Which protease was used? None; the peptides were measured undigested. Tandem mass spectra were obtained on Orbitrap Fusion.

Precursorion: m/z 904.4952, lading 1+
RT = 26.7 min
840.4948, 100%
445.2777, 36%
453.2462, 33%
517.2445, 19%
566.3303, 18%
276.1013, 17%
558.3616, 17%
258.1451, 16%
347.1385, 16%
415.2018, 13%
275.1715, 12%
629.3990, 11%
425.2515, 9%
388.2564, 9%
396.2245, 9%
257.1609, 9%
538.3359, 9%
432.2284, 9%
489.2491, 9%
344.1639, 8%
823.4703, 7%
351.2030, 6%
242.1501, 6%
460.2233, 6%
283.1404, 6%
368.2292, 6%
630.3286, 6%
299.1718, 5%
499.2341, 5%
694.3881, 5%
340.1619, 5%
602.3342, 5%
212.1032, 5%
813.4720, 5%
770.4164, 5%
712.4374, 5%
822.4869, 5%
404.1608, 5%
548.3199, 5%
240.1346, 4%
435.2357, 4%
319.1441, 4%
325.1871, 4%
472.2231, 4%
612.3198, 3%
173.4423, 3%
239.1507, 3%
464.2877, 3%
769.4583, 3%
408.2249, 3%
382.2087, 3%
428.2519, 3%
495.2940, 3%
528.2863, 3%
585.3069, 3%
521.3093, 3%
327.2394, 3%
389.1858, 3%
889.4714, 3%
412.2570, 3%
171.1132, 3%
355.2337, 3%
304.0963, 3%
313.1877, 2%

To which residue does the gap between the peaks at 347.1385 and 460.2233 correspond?
Observed difference: 113.0848. Matching residue: leucine or isoleucine (L/I). Residue mass: 113.0841.

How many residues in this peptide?
9 residues.

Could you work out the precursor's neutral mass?
903.488 Da, i.e. (m/z − 1.00728) × 1.

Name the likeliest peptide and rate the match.
AGM[Oxidation]ALGIQK
Conf.: very strong, 99%

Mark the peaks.
212.1032 [b(3)-CH4SO] | 242.1501 [internal ALG] | 257.1609 [y(2)-H2O] | 275.1715 [y(2)] | 276.1013 [b(3)] | 283.1404 [b(4)-CH4SO] | 299.1718 [internal GIQ] | 319.1441 [a(4)] | 347.1385 [b(4)] | 355.2337 [internal ALGI] | 388.2564 [y(3)] | 389.1858 [internal GM[Oxidation]AL] | 396.2245 [b(5)-CH4SO] | 412.2570 [internal LGIQ] | 428.2519 [y(4)-NH3] | 432.2284 [a(5)] | 445.2777 [y(4)] | 453.2462 [b(6)-CH4SO] | 460.2233 [b(5)] | 489.2491 [a(6)] | 499.2341 [b(6)-H2O] | 517.2445 [b(6)] | 558.3616 [y(5)] | 566.3303 [b(7)-CH4SO] | 602.3342 [a(7)] | 612.3198 [b(7)-H2O] | 629.3990 [y(6)] | 630.3286 [b(7)] | 694.3881 [b(8)-CH4SO] | 712.4374 [y(7)-CH4SO] | 769.4583 [y(8)-CH4SO] | 840.4948 [p-CH4SO]

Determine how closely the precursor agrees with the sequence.
+3.5 ppm, based on a calculated m/z of 904.4921.

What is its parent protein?
Protein YIF1A (YIF1A, O95070), residues 153 to 161.

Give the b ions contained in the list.
b3, b4, b5, b6 and b7.